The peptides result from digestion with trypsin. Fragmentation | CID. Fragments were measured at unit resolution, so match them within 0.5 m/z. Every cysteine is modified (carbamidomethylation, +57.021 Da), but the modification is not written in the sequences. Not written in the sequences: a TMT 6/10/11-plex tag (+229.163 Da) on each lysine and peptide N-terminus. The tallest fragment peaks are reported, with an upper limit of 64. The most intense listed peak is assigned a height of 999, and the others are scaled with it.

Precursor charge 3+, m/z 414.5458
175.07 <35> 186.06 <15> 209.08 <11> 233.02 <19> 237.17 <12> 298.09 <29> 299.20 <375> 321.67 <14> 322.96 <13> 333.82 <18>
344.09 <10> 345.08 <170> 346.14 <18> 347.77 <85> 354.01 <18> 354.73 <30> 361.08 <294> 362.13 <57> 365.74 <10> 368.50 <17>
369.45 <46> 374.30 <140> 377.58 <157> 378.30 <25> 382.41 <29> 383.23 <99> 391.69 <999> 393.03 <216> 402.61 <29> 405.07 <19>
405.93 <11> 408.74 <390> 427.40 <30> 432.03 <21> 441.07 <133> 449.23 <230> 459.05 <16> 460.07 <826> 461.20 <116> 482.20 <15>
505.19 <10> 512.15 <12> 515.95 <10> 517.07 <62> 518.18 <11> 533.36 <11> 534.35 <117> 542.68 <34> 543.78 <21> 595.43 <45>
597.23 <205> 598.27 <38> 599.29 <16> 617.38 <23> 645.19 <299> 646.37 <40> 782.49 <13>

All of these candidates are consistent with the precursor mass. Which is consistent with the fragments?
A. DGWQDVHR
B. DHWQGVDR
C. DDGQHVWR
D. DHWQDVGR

C, sequence DDGQHVWR.

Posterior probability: 99%
Matched peaks: 175.07 y1, 299.20 y4 2+, 345.08 b1, 361.08 y2, 362.13 y2 iso1, 391.69 b5 2+ or y6 2+, 408.74 precursor-H2O 3+, 441.07 b6 2+, 449.23 y7 2+, 460.07 y3 or b2, 517.07 b3, 518.18 b3 iso1, 534.35 b7 2+, 597.23 y4, 598.27 y4 iso1, 645.19 b4, 646.37 b4 iso1